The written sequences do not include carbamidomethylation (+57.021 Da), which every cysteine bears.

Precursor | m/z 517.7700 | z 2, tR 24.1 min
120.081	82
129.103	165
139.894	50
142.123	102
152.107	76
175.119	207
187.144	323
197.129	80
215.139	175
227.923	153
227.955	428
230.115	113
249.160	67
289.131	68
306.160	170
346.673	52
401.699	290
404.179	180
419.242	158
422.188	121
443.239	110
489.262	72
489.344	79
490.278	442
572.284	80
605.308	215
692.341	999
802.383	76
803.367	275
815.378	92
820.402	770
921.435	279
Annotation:
175.119  y1
187.144  a2
197.129  b2-H2O
215.139  b2
230.115  int(TQ)
289.131  y2-NH3
306.160  y2
346.673  y6++
401.699  y7-H2O++
419.242  y3
490.278  y4
605.308  y5
692.341  y6
802.383  y7-H2O
803.367  y7-NH3
820.402  y7
921.435  y8
Possible sequences:
1) LTQSN[Deamidated]AIMR | near certain, 99%
Modifications: deamidation on N5
Chemical formula: C42H75N13O15S
Error: +2.7 ppm
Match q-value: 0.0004
Order not shown by the fragments: none

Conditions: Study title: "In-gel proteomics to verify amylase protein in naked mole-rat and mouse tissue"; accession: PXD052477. The study covers Mus musculus and Heterocephalus glaber. Enzyme used for proteolysis: trypsin. Fragmentation by HCD; spectra measured on Orbitrap Exploris 480.